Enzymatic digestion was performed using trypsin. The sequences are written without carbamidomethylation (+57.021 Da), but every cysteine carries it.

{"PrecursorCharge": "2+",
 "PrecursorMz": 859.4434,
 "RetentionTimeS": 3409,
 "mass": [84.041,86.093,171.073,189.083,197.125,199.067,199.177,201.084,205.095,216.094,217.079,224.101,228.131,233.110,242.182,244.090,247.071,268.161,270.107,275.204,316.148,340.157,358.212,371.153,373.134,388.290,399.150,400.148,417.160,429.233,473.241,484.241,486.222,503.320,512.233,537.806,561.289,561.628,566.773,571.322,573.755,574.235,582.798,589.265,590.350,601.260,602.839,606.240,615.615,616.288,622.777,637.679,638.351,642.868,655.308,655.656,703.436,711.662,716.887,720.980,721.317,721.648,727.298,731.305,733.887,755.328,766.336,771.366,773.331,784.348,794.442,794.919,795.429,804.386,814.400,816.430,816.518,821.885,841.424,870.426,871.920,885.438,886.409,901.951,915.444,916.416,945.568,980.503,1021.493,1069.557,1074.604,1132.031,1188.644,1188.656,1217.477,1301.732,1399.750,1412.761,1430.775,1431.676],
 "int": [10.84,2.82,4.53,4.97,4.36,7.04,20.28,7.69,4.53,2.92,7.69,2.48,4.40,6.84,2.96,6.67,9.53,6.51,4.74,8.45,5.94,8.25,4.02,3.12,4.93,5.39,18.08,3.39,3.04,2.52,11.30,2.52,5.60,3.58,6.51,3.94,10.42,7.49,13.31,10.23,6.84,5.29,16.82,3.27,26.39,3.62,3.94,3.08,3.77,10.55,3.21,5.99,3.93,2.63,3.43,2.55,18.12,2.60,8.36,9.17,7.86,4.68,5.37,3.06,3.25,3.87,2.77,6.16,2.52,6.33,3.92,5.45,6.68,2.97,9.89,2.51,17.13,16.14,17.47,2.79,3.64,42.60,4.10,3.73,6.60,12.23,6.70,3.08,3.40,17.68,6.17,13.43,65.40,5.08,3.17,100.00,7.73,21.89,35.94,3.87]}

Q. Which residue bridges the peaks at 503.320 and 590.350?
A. Observed difference: 87.030. Matching residue: serine (S). Residue mass: 87.032.

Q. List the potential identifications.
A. ESAEINEELLSDLKK
Reliability: very strong
Not ruled out: none found

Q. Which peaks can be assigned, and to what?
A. 275.204 y2, 388.290 y3, 503.320 y4, 590.350 y5, 703.436 y6, 816.518 y7, 945.568 y8, 1074.604 y9, 537.806 y9^2+, 1188.644 y10, 1301.732 y11, 1430.775 y12, 794.919 y14^2+, 217.079 b2, 417.160 b4, 773.331 b7, 1412.761 y12-H2O, 270.107 b3-H2O, 399.150 b4-H2O, 512.233 b5-H2O, 755.328 b7-H2O, 316.148 internal-LSD, 373.134 internal-NEE, 429.233 internal-LLSD, 486.222 internal-EINE

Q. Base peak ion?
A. The ion y11 accounts for m/z 1301.732: the last 11 residues (INEELLSDLKK), charge 1+.

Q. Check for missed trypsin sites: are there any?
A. The number of missed sites is 1: after K14.